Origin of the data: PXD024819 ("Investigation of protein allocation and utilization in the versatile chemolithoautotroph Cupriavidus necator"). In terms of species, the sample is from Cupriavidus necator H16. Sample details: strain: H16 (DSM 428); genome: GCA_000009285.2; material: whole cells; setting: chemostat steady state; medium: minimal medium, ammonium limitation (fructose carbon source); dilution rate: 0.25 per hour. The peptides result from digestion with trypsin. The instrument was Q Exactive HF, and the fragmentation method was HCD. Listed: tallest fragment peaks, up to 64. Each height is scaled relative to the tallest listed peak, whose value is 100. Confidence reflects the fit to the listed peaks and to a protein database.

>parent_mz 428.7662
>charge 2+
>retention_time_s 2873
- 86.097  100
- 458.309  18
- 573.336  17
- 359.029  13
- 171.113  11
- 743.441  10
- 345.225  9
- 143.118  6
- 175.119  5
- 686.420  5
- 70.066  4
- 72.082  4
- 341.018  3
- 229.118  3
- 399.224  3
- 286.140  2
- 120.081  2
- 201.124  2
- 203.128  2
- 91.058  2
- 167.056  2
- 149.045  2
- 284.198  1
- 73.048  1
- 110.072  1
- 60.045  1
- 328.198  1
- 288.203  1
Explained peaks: y1 +R 175.119 | y2 +L 288.203 | y3 +G 345.225 | y4 +L 458.309 | y5 +D 573.336 | y6 +L 686.420 | y7 +G 743.441 | b2 +LG 171.113 | b3 +L 284.198 | b4 +D 399.224 | y3-NH3 328.198 | a2 143.118 | internal LD-CO 201.124 | internal LD 229.118 | internal GLD 286.140 | imm L/I 86.097
Peptide call: LGLDLGLR
Posterior probability: 0.99
Molecular formula: C38H69N11O11
Theoretical neutral mass: 855.5178 Da
Precursor mass error: +0.1 ppm
Bonds covered: 7 of 7
Protein match: Aldehyde reductase, related to diketogulonate reductase (H16_A3186, Q0K6W0)
Protein positions: 38-45
Taxon: Cupriavidus necator
Residues the ladder does not order: none